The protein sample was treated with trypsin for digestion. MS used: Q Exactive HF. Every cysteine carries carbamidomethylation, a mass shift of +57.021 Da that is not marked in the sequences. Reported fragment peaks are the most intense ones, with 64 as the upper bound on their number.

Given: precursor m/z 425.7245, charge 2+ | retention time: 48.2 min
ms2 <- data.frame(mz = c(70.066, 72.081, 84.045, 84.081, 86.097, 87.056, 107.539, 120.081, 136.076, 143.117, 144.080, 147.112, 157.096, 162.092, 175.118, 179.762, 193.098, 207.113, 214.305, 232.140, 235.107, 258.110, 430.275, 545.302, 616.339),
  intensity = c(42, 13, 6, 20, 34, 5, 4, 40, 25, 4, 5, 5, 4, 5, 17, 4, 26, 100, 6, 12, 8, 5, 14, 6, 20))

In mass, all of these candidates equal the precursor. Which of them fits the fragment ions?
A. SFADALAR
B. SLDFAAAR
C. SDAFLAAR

A, that is, SFADALAR. b and y ions that find a matching peak: 5 for A, 1 for B and 2 for C.

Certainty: near certain
Fragment annotation: 175.118 (y1+), 430.275 (y4+), 545.302 (y5+), 616.339 (y6+), 235.107 (b2+), 207.113 (a2+), 258.110 (internal-ADA), 86.097 (immonium L/I), 120.081 (immonium F)